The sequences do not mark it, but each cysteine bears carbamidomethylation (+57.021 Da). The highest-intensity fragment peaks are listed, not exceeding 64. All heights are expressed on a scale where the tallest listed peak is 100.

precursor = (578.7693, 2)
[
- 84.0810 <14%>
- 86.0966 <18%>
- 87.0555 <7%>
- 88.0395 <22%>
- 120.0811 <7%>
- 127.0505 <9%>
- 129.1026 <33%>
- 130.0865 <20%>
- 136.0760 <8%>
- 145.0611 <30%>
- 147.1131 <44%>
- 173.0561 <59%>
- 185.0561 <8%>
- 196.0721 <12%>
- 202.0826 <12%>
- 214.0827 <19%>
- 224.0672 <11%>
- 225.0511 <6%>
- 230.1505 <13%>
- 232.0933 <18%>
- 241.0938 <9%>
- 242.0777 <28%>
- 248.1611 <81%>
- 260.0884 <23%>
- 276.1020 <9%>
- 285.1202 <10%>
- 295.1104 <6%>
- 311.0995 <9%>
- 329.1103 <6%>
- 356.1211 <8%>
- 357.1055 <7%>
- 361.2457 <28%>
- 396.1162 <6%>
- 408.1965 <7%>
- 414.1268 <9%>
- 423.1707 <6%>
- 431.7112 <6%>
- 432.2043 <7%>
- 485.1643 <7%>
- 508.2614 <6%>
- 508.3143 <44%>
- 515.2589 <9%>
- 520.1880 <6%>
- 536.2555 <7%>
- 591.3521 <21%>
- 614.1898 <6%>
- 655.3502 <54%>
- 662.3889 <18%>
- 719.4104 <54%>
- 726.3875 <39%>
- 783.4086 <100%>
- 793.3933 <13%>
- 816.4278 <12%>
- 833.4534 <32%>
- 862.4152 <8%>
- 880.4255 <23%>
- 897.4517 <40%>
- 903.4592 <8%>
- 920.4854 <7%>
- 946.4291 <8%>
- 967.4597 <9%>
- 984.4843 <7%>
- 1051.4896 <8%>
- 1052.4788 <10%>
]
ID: DGSNGAM[+15.9949]FLTK
Estimated confidence: 99%
Lower-ranked matches: n/a
Modified residues: oxidation on M7 | Chemical formula: C48H77N13O18S | Share of listed intensity explained: 82% | Bond coverage: 9 of 10 | Observed mass: 1155.524 Da
Marked peaks:
84.0810 imm(K-NH3)
86.0966 imm(L/I)
87.0555 imm(N)
88.0395 a1
120.0811 imm(F)
129.1026 y1-H2O
130.0865 y1-NH3
145.0611 a2
147.1131 y1
173.0561 b2
202.0826 internal SN
230.1505 y2-H2O
232.0933 a3
242.0777 b3-H2O
248.1611 y2
260.0884 b3
276.1020 internal GAM[+15.9949]
295.1104 internal M[+15.9949]F
356.1211 b4-H2O
357.1055 b4-NH3
361.2457 y3
408.1965 internal M[+15.9949]FL
414.1268 b5-NH3
423.1707 internal GAM[+15.9949]F
485.1643 b6-NH3
508.3143 y4
591.3521 y5-CH4SO
655.3502 y5
662.3889 y6-CH4SO
719.4104 y7-CH4SO
726.3875 y6
783.4086 y7
833.4534 y8-CH4SO
880.4255 y8-NH3
897.4517 y8
920.4854 y9-CH4SO
946.4291 b10-CH4SO
967.4597 y9-NH3
984.4843 y9

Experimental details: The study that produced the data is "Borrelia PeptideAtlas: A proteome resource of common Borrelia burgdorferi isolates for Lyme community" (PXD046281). The sample comes from Borreliella burgdorferi. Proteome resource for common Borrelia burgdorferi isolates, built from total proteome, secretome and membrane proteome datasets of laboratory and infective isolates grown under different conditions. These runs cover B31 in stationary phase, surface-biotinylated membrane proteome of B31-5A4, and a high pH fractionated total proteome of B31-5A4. Recorded for this sample: run type: fraction series; strain: B31-5A4; extract: total proteome, high pH reversed-phase fractionation; fraction: fraction 14.